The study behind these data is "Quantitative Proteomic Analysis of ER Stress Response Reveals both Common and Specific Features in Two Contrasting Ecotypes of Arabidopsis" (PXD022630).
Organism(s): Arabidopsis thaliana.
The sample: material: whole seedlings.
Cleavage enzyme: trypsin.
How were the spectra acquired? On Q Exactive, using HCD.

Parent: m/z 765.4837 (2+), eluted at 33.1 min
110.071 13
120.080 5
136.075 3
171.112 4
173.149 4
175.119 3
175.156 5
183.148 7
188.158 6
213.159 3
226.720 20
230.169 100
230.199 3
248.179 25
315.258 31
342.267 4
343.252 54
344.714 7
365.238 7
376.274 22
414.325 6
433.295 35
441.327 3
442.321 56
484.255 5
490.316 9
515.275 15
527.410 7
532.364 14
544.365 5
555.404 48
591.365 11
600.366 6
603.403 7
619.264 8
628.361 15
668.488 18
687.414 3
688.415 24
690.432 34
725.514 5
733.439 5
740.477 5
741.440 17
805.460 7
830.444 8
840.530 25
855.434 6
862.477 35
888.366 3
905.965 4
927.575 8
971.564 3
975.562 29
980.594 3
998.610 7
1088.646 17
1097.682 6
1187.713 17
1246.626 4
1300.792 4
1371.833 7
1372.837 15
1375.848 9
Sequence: (tmt)-IVIIGDSAVGK(tmt) - probable, 90%; alternatively (tmt)-IVLIGDSAVGK(tmt) - unlikely, 10%
Modifications: a TMT 6/10/11-plex tag on the N-terminus and a TMT 6/10/11-plex tag on K11; Molecular formula: C64[13C]8H126N14[15N]2O19; Theoretical neutral mass: 1528.9594 Da; Intensity explained: 66%; Bonds covered: 10 of 10; Measured neutral mass: 1528.953 Da; Order not shown by the fragments: none
Identified fragments for the first candidate: 171.11: internal IG; 213.16: internal VI; 230.17: tag ion; 315.26: a1; 343.25: b1; 376.27: y1; 414.33: a2; 433.30: y2; 442.32: b2; 527.41: a3; 532.36: y3; 555.40: b3; 603.40: y4; 668.49: b4; 690.43: y5; 725.51: b5; 805.46: y6; 840.53: b6; 862.48: y7; 927.58: b7; 975.56: y8; 980.59: b8-H2O; 998.61: b8; 1088.65: y9; 1097.68: b9; 1187.71: y10